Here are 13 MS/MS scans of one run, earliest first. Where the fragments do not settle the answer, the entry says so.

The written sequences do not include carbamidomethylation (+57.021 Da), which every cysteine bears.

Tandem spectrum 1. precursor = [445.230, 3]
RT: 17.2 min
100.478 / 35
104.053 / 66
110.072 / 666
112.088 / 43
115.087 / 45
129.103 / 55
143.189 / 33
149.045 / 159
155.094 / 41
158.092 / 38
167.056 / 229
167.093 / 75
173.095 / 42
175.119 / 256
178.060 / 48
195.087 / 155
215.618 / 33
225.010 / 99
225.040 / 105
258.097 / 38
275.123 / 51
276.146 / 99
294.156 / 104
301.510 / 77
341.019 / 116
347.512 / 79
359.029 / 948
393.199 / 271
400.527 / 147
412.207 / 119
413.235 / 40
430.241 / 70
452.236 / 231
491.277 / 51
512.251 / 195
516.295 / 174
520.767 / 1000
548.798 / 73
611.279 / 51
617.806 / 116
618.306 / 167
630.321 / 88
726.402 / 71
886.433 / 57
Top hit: VGHHCARPLMR, probability 90%
Mods: only the fixed ones | Theoretical neutral mass: 1332.6656 Da | Share of listed intensity explained: 61% | Backbone bonds with an ion: 6 of 10 | Measured neutral mass: 1332.668 Da | Stretches of unproven order: C5-R7, P8-M10
Explained peaks: 104.05 M immonium, 110.07 H immonium, 112.09 R-NH3 immonium, 129.10 a2, 158.09 y1-NH3, 167.09 internal GH-CO, 175.12 y1, 195.09 internal GH, 275.12 internal HH, 276.15 b3-H2O, 294.16 b3, 347.51 y8+++, 393.20 y9+++, 412.21 y10+++, 452.24 y7++, 512.25 y8-NH3++, 516.30 y4, 520.77 y8++, 617.81 y10++, 618.31 y10++ 13C, 726.40 y6-NH3, 886.43 y7-NH3

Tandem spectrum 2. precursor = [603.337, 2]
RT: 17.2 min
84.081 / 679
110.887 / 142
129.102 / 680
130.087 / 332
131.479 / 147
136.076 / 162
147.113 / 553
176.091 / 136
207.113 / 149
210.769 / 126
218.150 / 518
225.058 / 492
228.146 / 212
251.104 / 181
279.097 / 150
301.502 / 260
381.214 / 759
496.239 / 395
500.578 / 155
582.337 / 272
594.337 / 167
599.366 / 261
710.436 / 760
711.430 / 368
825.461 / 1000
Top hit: LQLGWLNYAK, probability 25%
Measured neutral mass: 1204.659 Da
Explained peaks: 84.08 K-NH3 immonium, 129.10 y1-H2O, 130.09 y1-NH3, 136.08 Y immonium, 147.11 y1, 218.15 y2, 381.21 y3, 594.34 precursor-H2O++, 825.46 b7

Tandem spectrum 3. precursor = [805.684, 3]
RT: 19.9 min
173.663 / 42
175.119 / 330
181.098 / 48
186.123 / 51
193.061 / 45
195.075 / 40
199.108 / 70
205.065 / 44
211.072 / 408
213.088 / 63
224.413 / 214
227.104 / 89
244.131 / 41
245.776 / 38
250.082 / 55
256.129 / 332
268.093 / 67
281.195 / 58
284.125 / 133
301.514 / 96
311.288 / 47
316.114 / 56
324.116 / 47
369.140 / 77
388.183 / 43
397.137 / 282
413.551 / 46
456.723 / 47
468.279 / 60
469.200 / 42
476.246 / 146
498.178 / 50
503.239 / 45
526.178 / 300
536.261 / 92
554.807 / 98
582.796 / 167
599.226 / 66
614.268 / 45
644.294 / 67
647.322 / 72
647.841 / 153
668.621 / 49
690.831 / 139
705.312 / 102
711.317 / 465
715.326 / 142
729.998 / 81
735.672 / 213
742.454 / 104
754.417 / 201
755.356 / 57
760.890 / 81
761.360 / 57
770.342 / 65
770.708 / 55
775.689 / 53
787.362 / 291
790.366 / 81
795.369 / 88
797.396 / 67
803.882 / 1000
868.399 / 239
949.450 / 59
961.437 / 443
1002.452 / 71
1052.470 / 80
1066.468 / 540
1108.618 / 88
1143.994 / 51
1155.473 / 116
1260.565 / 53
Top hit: unidentified
Measured neutral mass: 2414.030 Da

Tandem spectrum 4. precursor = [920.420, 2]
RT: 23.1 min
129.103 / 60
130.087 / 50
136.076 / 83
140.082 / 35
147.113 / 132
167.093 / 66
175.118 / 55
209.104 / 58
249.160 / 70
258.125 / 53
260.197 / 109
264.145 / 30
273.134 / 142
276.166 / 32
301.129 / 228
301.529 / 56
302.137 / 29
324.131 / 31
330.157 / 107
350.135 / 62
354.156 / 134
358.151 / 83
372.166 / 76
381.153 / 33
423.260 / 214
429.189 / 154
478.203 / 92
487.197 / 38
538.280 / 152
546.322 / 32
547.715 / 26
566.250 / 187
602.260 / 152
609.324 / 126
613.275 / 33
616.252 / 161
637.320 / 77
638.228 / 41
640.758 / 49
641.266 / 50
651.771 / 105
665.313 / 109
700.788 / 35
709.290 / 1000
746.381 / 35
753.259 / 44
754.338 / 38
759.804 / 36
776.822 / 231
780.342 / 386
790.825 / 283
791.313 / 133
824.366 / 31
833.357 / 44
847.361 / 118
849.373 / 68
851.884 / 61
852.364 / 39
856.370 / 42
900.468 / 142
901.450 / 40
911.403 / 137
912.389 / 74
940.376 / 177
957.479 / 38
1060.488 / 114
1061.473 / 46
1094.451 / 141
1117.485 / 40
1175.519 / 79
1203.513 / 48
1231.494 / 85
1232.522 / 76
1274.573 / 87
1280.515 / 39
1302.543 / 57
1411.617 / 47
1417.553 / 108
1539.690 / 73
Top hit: unassigned
Measured neutral mass: 1838.825 Da

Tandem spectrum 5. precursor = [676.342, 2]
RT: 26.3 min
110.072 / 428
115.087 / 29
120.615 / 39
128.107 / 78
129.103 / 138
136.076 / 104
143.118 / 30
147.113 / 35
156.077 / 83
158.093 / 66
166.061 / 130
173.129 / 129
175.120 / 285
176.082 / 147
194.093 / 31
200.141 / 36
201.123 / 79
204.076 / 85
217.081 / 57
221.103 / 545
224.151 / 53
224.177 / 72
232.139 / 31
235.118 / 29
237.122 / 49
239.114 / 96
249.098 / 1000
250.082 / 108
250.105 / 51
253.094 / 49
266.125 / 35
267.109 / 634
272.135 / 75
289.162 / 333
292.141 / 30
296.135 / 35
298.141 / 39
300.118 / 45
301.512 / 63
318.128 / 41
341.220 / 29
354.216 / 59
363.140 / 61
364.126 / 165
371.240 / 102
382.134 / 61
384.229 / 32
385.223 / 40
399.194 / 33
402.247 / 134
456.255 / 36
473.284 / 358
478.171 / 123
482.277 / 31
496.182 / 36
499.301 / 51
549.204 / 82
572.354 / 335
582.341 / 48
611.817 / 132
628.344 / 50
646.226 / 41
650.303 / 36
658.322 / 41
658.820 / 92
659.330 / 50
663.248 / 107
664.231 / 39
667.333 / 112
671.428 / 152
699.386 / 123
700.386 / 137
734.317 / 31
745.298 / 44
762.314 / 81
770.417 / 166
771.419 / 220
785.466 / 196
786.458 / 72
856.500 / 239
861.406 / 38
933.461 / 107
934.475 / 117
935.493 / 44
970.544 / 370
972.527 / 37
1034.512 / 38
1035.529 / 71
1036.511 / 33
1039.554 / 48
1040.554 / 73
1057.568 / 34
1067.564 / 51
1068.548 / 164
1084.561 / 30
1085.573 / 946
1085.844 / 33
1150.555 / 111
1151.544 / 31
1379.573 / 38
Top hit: no reliable match
Measured neutral mass: 1350.669 Da

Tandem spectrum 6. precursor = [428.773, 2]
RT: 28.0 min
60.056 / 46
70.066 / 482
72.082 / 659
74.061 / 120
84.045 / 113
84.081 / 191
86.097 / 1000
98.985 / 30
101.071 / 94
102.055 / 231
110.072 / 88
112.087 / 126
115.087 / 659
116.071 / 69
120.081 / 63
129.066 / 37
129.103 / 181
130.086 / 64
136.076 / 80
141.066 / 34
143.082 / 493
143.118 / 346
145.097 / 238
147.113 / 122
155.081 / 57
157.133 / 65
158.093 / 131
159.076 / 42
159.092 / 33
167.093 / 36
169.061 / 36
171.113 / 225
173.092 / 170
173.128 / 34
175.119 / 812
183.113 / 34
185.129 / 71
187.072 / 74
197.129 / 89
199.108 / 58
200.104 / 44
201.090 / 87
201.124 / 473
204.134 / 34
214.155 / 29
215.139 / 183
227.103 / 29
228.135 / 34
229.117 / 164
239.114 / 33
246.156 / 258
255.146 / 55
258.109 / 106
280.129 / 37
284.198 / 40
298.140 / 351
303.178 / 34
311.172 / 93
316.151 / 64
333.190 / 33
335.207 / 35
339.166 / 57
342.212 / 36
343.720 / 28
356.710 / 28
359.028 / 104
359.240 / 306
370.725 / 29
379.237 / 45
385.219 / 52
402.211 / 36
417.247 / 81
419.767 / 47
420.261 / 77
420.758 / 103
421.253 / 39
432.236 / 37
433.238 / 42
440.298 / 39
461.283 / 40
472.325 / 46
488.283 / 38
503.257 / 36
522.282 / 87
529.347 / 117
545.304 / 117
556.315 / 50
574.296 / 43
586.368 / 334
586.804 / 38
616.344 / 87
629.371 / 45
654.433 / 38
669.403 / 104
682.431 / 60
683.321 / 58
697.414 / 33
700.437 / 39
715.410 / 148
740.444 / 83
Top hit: VERLALR, probability 55%; alternatively VALRLER, probability 5%
More than one peptide fits the precursor and some of the fragments.
Measured neutral mass: 855.531 Da
Explained peaks (best match): 72.08 V immonium, 84.05 E-H2O immonium, 86.10 L/I immonium, 102.06 E immonium, 112.09 R-NH3 immonium, 158.09 y1-NH3, 175.12 y1, 201.12 a2, 229.12 b2, 342.21 y3-NH3, 359.24 y3, 370.73 y6-NH3++, 379.24 y6++, 385.22 b3, 419.77 precursor-H2O++, 420.26 precursor-NH3++, 472.33 y4, 654.43 a6, 682.43 b6, 740.44 y6-NH3

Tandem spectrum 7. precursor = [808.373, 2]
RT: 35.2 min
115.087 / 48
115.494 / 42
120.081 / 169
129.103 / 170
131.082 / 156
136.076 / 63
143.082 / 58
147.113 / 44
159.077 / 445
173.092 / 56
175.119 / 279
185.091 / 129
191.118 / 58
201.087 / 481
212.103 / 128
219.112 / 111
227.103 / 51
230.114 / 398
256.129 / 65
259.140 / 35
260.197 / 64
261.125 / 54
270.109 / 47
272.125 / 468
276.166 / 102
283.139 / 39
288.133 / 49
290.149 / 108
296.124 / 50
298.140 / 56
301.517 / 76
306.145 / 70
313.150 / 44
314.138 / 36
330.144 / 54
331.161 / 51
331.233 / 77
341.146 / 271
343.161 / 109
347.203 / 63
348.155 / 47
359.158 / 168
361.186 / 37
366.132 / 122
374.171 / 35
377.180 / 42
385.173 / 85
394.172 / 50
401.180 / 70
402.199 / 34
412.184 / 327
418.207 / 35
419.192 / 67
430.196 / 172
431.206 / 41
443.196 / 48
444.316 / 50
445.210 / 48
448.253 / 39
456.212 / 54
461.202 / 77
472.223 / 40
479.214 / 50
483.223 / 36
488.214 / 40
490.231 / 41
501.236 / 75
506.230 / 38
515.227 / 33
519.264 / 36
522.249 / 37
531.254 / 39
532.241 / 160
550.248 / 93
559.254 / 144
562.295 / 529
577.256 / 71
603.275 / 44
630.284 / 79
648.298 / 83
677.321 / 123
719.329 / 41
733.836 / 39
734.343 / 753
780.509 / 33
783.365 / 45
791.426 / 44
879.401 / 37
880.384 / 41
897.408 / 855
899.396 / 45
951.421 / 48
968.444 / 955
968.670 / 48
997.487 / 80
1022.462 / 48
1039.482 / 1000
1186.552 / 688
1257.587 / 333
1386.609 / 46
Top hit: AGTEPAFTGEYTDTR, probability 25%
Measured neutral mass: 1614.731 Da
Explained peaks: 120.08 F immonium, 136.08 Y immonium, 175.12 y1, 212.10 b3-H2O, 230.11 b3, 259.14 y2-NH3, 276.17 y2, 331.16 a4, 341.15 b4-H2O, 359.16 b4, 374.17 y3-NH3, 412.18 y7-H2O++, 456.21 b5, 1257.59 y11, 1386.61 y12

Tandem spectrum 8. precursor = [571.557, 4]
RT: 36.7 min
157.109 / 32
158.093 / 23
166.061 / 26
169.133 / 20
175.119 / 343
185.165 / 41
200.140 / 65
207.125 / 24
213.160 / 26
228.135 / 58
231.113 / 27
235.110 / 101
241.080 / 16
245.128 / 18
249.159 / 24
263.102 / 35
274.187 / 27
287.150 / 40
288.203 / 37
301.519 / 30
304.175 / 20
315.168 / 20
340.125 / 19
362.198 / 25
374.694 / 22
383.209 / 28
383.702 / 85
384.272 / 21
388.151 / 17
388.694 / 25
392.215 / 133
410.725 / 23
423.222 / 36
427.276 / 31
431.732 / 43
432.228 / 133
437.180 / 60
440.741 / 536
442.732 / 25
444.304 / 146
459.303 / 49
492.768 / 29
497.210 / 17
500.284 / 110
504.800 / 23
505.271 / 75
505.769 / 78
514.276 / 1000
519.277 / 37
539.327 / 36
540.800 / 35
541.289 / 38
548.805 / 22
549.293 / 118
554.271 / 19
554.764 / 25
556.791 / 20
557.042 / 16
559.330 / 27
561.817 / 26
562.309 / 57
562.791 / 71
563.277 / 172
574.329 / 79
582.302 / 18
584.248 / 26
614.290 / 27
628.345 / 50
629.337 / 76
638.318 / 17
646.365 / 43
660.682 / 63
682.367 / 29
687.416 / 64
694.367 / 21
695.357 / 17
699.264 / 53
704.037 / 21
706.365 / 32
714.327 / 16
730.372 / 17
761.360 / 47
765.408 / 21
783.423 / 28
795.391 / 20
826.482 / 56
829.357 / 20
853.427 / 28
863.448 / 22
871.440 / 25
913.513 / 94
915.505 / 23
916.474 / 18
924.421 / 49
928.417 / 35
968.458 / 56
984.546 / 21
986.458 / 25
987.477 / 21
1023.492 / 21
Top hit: FRPSFERPEELAERPAPVR, probability 65%
Measured neutral mass: 2282.199 Da
Explained peaks: 157.11 y1-H2O, 158.09 y1-NH3, 175.12 y1, 274.19 y2, 287.15 b2-NH3, 304.18 b2, 504.80 y9++, 539.33 y5, 582.30 b14+++, 638.32 b10++, 660.68 y17+++, 682.37 y12++, 730.37 b12++

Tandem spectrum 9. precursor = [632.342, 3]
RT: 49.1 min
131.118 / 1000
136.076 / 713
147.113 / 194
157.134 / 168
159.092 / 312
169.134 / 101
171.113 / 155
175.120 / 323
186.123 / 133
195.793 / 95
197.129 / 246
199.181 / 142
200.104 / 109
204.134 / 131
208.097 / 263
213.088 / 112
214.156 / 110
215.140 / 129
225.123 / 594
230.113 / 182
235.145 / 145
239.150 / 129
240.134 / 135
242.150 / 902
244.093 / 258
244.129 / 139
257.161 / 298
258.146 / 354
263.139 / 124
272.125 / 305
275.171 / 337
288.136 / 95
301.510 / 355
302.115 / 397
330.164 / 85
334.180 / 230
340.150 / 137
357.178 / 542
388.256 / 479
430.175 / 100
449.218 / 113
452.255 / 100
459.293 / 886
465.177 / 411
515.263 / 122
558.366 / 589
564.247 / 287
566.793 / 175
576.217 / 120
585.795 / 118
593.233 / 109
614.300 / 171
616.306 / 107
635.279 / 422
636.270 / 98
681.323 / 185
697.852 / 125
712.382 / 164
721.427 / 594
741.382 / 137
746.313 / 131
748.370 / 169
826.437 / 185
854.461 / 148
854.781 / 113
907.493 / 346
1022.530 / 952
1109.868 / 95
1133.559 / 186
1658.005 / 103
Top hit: not identified
Measured neutral mass: 1894.004 Da

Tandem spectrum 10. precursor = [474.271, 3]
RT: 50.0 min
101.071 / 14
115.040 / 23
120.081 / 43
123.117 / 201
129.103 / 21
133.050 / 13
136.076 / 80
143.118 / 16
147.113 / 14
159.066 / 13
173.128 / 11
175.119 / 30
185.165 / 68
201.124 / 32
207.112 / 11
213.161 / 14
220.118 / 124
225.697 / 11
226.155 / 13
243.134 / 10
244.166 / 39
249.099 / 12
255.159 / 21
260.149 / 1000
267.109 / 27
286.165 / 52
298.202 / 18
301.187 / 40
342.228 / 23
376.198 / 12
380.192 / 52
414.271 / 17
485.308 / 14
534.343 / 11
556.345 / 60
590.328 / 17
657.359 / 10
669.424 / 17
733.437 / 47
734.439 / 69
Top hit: no peptide assigned
Measured neutral mass: 1419.791 Da

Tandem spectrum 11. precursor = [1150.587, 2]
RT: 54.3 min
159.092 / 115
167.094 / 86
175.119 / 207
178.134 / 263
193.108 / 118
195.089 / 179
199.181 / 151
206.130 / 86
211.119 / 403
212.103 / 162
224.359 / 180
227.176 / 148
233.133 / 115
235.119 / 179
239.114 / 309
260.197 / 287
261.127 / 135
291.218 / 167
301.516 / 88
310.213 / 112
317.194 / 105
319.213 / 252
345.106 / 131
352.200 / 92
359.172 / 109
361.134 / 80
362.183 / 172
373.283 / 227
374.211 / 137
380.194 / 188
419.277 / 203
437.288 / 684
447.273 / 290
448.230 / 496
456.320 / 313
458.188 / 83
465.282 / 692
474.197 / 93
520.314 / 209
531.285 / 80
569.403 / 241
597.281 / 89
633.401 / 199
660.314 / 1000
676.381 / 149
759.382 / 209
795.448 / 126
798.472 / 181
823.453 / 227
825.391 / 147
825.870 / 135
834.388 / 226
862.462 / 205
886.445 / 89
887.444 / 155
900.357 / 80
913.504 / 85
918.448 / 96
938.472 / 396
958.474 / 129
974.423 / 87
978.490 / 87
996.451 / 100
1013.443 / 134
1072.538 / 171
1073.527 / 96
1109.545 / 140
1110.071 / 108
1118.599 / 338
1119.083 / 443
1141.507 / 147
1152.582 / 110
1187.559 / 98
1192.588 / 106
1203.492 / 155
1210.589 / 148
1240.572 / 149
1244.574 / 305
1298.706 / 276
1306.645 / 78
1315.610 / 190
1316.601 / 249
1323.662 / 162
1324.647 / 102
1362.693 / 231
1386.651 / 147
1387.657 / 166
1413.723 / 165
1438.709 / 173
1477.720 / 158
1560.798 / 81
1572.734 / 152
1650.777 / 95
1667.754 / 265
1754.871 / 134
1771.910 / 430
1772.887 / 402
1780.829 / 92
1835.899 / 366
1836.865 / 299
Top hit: unidentified
Measured neutral mass: 2299.159 Da

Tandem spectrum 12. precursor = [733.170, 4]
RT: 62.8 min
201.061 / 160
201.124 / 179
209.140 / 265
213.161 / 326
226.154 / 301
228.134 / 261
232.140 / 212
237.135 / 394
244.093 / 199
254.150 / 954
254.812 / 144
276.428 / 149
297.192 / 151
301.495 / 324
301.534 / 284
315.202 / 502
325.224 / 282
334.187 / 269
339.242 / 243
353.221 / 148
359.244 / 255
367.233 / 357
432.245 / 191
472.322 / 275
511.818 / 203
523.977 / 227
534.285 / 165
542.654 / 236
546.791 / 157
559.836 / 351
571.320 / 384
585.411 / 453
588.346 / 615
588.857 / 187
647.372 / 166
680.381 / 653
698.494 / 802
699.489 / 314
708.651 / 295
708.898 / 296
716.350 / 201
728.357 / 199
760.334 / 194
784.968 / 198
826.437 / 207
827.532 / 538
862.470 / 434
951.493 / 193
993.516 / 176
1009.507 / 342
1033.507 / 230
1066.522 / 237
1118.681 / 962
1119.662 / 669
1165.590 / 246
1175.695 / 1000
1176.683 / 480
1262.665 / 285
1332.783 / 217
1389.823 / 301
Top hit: unidentified
Measured neutral mass: 2928.651 Da

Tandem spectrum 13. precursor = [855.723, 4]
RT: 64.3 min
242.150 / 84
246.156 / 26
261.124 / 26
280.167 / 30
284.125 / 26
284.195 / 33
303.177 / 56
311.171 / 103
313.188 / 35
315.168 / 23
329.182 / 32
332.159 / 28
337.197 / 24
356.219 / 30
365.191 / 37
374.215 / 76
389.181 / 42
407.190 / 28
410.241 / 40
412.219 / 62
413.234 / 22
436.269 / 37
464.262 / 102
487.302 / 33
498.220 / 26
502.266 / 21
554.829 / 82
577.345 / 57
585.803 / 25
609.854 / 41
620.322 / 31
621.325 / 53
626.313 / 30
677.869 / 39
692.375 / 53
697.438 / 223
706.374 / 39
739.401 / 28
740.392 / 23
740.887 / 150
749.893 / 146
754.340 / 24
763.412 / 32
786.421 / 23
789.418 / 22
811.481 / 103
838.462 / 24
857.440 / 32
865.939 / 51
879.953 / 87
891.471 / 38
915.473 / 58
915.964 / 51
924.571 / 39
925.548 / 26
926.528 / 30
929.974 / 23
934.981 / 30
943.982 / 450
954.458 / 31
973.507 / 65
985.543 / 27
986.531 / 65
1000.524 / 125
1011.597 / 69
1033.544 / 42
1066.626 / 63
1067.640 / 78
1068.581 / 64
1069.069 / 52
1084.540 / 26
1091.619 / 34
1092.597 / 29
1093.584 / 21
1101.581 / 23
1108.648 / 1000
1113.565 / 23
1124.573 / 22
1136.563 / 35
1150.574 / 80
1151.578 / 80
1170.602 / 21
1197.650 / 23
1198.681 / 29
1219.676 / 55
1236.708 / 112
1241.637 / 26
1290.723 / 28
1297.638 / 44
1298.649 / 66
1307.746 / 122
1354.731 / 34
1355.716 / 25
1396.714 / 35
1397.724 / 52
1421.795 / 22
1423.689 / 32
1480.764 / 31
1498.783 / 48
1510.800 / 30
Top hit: no peptide assigned
Measured neutral mass: 3418.863 Da

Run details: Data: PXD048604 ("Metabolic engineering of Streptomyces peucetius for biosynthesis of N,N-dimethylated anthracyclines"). Sampled organism(s): Streptomyces peucetius subsp. caesius. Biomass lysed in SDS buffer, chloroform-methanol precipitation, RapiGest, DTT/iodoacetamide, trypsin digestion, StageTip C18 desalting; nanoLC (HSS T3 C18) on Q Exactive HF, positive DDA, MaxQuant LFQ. Digest: trypsin. The spectra come from Q Exactive HF, and fragmentation was by HCD.